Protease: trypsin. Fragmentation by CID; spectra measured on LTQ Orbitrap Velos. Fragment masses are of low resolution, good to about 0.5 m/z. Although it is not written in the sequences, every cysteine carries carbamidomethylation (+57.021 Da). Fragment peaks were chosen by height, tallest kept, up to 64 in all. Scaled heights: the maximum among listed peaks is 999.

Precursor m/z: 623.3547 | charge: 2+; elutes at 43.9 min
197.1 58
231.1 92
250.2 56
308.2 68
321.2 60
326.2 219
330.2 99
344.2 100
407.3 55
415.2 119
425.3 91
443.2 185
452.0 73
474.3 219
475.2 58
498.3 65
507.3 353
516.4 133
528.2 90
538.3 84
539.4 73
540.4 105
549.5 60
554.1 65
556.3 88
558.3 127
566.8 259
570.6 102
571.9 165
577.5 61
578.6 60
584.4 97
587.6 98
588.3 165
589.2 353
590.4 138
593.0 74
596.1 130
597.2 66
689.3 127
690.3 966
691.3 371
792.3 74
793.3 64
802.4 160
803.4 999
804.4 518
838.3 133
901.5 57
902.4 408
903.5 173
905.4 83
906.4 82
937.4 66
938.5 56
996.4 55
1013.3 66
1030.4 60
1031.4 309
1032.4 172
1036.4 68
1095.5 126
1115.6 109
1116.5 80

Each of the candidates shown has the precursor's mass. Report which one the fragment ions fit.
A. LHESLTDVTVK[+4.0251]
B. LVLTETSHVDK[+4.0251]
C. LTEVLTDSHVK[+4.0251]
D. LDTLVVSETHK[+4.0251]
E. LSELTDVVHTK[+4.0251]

(C)
Match counts for b and y ions: 5 for A, 6 for B, 16 for C, 5 for D and 6 for E.

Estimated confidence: almost certain
Assigned peaks: 803.4: y7; 690.3: y6; 804.4: y7+i; 902.4: y8; 691.3: y6+i; 507.3: y9-H2O²⁺; 589.2: y5; 1031.4: y9; 566.8: y10²⁺; 474.3: y4; 326.2: b3-H2O; 443.2: b4; 903.5: y8+i; 1032.4: y9+i; 590.4: y5+i; 516.4: y9²⁺; 1095.5: b10; 415.2: a4; 1115.6: y10-NH3; 344.2: b3; 425.3: b4-H2O; 556.3: b5; 538.3: b5-H2O; 1116.5: y10-NH3+i; 197.1: b2-H2O; 475.2: y4+i; 250.2: y2; 996.4: b9